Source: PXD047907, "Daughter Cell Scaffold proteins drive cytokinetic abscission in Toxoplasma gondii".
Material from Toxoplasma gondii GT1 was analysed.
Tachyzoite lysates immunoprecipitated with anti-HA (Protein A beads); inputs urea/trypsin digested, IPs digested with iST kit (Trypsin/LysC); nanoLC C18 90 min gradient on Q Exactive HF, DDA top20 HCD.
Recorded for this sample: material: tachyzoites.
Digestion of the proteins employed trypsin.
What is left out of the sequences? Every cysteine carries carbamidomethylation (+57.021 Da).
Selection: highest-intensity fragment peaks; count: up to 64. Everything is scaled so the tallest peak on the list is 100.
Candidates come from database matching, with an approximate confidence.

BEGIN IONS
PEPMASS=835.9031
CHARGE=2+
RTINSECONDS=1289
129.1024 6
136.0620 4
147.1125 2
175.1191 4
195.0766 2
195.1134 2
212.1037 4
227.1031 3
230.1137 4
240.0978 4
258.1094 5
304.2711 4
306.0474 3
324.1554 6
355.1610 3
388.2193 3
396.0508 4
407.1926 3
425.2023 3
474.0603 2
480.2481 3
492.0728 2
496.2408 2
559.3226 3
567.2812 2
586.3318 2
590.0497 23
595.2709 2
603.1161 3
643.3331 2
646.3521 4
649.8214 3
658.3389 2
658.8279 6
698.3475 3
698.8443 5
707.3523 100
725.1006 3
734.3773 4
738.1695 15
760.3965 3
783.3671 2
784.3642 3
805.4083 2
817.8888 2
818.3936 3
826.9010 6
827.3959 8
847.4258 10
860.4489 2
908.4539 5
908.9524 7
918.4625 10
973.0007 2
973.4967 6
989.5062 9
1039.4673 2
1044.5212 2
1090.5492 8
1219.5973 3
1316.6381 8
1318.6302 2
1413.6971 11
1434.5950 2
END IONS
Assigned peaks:
- y1, 175.1191
- internal PP, 195.1134
- internal EP, 227.1031
- a2, 230.1137
- b2-H2O, 240.0978
- b2, 258.1094
- internal EPP, 324.1554
- b3, 355.1610
- internal PPET, 425.2023
- internal PPETA, 496.2408
- y5, 559.3226
- internal PPETAA, 567.2812
- y6, 646.3521
- y13-H2O²⁺, 649.8214
- y13²⁺, 658.8279
- y14-H2O²⁺, 698.3475
- y14-NH3²⁺, 698.8443
- y14²⁺, 707.3523
- y7, 760.3965
- prec-H2O²⁺, 826.9010
- prec-NH3²⁺, 827.3959
- y8, 847.4258
- y9, 918.4625
- y10, 989.5062
- y11, 1090.5492
- y12, 1219.5973
- y13, 1316.6381
- y14, 1413.6971
Rank 1: QEPPETAASNSPSVTR (prob. 99%)
Mods: none
Formula: C68H111N21O28
Mass error: +0.5 ppm
Backbone bonds with an ion: 11 of 15
Taxon: Toxoplasma gondii
Neutral mass: 1669.792 Da
Order not fixed by the main ion series: Q1-E2, P12-T15